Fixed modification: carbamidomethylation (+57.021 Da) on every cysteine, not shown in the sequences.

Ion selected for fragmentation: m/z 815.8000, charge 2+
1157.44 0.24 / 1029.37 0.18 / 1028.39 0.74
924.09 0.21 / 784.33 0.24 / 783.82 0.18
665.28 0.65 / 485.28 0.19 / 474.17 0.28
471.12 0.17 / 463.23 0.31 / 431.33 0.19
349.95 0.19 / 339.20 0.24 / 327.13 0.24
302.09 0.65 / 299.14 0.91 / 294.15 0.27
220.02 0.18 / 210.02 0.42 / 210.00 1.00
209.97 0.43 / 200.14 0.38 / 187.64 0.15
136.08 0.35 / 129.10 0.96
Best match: YYM[+15.9949]ESEM[+15.9949]SDGGSSR
ID confidence: 90%
Modifications: oxidation on M3 and oxidation on M7
Formula: C64H95N17O29S2
Calculated monoisotopic mass: 1629.5923 Da
Matched intensity: 37%
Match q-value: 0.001
Residues the ladder does not order: S5-M7, S8-D9, G10-R14
What each peak is: 136.08 is imm. Y; 299.14 is a2; 327.13 is b2; 463.23 is y5; 474.17 is b3; 665.28 is y7; 1028.39 is y10; 1157.44 is y11

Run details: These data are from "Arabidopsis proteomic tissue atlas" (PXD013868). organism=Arabidopsis thaliana. Conditions of this sample: strain: Columbia-0; genotype: wild type. Protease: trypsin. The instrument in this experiment was Q Exactive HF; ions were fragmented by HCD.